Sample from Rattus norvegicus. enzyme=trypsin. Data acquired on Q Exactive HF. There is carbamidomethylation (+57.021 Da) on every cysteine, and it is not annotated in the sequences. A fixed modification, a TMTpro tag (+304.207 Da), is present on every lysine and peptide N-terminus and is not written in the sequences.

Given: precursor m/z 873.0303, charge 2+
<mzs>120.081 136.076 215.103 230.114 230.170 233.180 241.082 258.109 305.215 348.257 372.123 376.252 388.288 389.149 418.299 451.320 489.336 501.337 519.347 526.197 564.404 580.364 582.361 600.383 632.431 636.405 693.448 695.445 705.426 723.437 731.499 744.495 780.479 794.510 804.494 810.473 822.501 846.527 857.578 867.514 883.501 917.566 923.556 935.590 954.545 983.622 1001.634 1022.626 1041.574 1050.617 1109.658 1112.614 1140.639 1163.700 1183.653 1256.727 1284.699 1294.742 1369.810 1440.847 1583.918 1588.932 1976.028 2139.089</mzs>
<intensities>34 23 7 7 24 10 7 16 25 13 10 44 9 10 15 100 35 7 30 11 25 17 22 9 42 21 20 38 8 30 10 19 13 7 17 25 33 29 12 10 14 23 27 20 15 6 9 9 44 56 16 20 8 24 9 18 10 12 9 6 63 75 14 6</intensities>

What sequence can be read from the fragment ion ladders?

The neutral mass calculated from the precursor m/z 873.0303 and charge 2+ is 1744.046 Da.

y ladder, starting at 19.018 for water plus a proton, read from the C-terminus:
y1 451.320: +432.302 = K(+304.21)
y2 582.361: +131.041 = M
y3 695.445: +113.084 = L/I
y4 810.473: +115.028 = D
y5 923.556: +113.083 = L/I
y6 1022.626: +99.070 = V
y7 1109.658: +87.032 = S
y8 1256.727: +147.069 = F
y9 1369.810: +113.083 = L/I
Mass difference, last y ion to MH+: 375.24 = A with the terminal +304.21

b ladder, starting at 1.007 for a proton, read from the N-terminus:
b1 376.252: +375.245 = A with the terminal +304.21
b2 489.336: +113.084 = L/I
b3 636.405: +147.069 = F
b4 723.437: +87.032 = S
b5 822.501: +99.064 = V
b6 935.590: +113.089 = L/I
b7 1050.617: +115.027 = D
b8 1163.700: +113.083 = L/I
b9 1294.742: +131.042 = M
Last b ion to MH+ minus water: 432.30 = K(+304.21)

This spectrum was matched to AIFSVLDLMK, which has a computed mass of 1744.045 Da. Caveat: nothing in these steps tells L from I.

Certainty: confident, 99%
Matched peaks:
mz,ion
120.081,immonium F
305.215,cleaved tag
348.257,a1
376.252,b1
451.320,y1
489.336,b2
582.361,y2
636.405,b3
695.445,y3
705.426,b4-H2O
723.437,b4
794.510,a5
804.494,b5-H2O
810.473,y4
822.501,b5
923.556,y5
935.590,b6
1022.626,y6
1050.617,b7
1109.658,y7
1163.700,b8
1256.727,y8
1294.742,b9
1369.810,y9